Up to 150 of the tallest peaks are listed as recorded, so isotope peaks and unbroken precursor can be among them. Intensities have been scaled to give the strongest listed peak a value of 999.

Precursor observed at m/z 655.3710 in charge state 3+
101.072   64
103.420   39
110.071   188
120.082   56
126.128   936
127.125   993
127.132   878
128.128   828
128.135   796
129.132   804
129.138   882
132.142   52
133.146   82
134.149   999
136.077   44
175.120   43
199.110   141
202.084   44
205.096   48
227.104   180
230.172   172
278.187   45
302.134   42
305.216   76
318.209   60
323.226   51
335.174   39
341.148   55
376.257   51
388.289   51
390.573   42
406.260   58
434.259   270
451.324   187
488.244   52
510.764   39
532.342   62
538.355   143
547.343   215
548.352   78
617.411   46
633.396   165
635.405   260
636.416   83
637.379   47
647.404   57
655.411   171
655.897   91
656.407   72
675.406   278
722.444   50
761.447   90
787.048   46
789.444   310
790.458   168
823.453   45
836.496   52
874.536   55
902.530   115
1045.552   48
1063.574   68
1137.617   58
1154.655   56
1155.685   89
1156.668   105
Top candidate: (tmtpro)-EIQNLPENSPSK(tmtpro)
How sure: high
Calculated monoisotopic mass: 1963.0872 Da; Matched intensity: 80%; Bond coverage: 10 of 11; From protein: ERO1-like protein beta (Ero1b, Q8R2E9); Position in protein: 419-430; Organism: Mus musculus; Measured neutral mass: 1963.091 Da
What each peak is:
m/z 451.32: y1+ +K(tmtpro)
m/z 538.36: y2+ +S
m/z 635.41: y3+ +P
m/z 318.21: y3++
m/z 722.44: y4+ +S
m/z 836.50: y5+ +N
m/z 434.26: b1+ +(tmtpro)-E
m/z 547.34: b2+ +I
m/z 675.41: b3+ +Q
m/z 789.44: b4+ +N
m/z 902.53: b5+ +L
m/z 1045.55: y7-NH3+
m/z 406.26: a1+
m/z 647.40: a3+
m/z 761.45: a4+
m/z 874.54: a5+
m/z 199.11: internal-PE-CO
m/z 202.08: internal-NS
m/z 227.10: internal-PE
m/z 341.15: internal-PEN
m/z 101.07: imm Q
m/z 305.22: cleaved tag
m/z 126.13: tag reporter
m/z 127.13: tag reporter
m/z 127.13: tag reporter
m/z 128.13: tag reporter
m/z 128.14: tag reporter
m/z 129.13: tag reporter
m/z 129.14: tag reporter
m/z 132.14: tag reporter
m/z 133.15: tag reporter
m/z 134.15: tag reporter

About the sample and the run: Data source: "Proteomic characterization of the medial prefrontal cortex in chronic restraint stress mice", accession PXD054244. Source organism: Mus musculus. The sample: material: medial prefrontal cortex. Cleaved with trypsin. Acquired on Orbitrap Fusion Lumos.